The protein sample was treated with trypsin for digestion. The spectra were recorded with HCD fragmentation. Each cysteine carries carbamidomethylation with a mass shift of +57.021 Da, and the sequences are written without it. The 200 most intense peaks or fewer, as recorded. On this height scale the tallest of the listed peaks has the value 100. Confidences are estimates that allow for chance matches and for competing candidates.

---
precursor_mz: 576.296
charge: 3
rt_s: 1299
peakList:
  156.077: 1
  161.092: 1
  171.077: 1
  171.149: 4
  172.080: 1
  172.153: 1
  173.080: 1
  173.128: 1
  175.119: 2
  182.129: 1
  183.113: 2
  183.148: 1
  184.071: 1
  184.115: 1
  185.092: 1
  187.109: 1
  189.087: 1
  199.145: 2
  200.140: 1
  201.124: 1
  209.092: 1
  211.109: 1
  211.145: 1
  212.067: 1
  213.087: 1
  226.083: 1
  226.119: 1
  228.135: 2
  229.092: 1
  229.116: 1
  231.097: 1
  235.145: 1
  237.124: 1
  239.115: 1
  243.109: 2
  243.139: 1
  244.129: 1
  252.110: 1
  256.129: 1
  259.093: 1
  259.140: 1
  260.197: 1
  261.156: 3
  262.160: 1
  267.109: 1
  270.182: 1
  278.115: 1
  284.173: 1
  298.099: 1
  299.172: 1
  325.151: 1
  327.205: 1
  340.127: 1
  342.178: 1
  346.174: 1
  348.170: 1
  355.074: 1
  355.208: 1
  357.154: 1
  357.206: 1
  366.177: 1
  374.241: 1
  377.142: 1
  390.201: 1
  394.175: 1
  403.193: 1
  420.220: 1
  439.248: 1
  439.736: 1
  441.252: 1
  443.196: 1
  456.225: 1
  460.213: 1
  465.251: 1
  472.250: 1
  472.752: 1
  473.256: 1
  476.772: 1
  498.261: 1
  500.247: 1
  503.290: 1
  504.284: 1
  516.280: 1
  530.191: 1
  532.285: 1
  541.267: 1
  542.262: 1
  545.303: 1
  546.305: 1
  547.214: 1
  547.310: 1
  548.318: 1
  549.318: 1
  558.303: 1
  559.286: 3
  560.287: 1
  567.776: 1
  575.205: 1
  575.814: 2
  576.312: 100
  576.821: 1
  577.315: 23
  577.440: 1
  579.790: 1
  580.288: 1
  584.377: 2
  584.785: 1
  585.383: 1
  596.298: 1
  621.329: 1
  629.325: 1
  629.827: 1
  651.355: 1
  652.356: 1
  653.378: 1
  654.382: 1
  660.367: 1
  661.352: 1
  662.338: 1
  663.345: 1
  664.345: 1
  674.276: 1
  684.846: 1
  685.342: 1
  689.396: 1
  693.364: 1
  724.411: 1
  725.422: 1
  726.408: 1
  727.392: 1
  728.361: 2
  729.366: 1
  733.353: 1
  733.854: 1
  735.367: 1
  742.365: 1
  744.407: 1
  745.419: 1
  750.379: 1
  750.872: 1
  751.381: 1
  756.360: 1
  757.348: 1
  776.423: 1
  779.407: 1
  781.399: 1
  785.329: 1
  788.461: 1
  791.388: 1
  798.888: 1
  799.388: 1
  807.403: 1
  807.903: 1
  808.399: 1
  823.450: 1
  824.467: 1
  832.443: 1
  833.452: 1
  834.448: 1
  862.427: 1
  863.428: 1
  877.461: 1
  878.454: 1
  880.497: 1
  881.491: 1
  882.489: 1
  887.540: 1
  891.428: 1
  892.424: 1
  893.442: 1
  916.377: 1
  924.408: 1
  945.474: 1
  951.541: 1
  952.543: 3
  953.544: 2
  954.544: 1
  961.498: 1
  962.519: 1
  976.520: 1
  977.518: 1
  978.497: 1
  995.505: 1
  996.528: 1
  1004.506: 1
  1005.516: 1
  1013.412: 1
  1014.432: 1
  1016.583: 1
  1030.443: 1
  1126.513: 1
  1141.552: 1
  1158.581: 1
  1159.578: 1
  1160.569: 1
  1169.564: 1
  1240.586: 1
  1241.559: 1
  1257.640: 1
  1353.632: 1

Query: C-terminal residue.
The residue is lysine (K).

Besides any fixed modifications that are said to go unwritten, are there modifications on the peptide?
Negative.

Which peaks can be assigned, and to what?
  261.156 y2 +NK
  374.241 y3 +L
  584.377 y5 +PI
  744.407 y6 +C
  995.505 y8 +NH
  498.261 y8++
  1158.581 y9 +Y
  579.790 y9++
  1257.640 y10 +V
  629.325 y10++
  693.364 y11++ +Q
  750.379 y12++ +N
  807.403 y13++ +N
  228.135 b2 +IN
  342.178 b3 +N
  1353.632 b11
  244.129 y2-NH3
  727.392 y6-NH3
  978.497 y8-NH3
  1141.552 y9-NH3
  684.846 y11-NH3++
  798.888 y13-NH3++
  211.109 b2-NH3
  325.151 b3-NH3
  200.140 a2
  357.154 internal NNQ
  575.205 internal YNHC
  262.160 y2 13C
  580.288 y9++ 13C
  585.383 y5 13C
  629.827 y10++ 13C
  685.342 y11-NH3++ 13C
  799.388 y13-NH3++ 13C
  807.903 y13++ 13C
  808.399 y13++ 13C2
  1159.578 y9 13C

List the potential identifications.
#1 INNQVYNHCPILNK: 99%

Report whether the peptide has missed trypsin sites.
No missed sites.

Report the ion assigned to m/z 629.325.
Peak at m/z 629.325, assigned y10++: the last 10 residues (VYNHCPILNK), charge 2+.

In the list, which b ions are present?
b2, b3 and b11.